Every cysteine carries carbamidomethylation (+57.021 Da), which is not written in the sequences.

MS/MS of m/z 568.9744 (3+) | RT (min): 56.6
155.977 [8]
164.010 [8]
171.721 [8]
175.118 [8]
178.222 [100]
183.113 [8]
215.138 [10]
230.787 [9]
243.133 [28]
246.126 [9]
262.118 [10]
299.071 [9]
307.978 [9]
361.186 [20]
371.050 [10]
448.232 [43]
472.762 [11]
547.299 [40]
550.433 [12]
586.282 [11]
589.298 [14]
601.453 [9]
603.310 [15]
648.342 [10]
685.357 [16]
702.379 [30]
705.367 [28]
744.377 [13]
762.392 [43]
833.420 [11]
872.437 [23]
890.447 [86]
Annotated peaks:
  175.118 y1+
  448.232 y4+
  547.299 y5+
  648.342 y6+
  705.367 y7+
  762.392 y8+
  833.420 y9+
  890.447 y10+
  243.133 b2+
  603.310 b5+
  702.379 b6+
  744.377 y8-H2O+
  872.437 y10-H2O+
  586.282 b5-NH3+
  685.357 b6-NH3+
  215.138 a2+
  262.118 int FN
  361.186 int VFN
Possible identities:
1. IEVFNVIGAGGTVAMAR, almost certain
Calculated monoisotopic mass: 1703.9029 Da | Mass error: -0.9 ppm | Backbone bonds with an ion: 11 of 16 | Precursor neutral mass: 1703.901 Da | Residues the ladder does not order: I1-E2, V3-N5, A14-A16

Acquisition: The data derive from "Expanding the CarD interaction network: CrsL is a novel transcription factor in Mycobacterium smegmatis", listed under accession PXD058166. Taxonomy: Mycolicibacterium smegmatis. Recorded for this sample: material: cells; genotype: CarD-FLAG; treatment: anhydrotetracycline induction; dose: 1 ng/mL anhydrotetracycline; time: stationary phase (24 h); medium: Middlebrook 7H9 with 0.2% glycerol and 0.05% Tween 80; extract: anti-FLAG immunoprecipitation eluate. Digested with trypsin. Mass spectrometer: Orbitrap Fusion Lumos. Fragmentation method: HCD.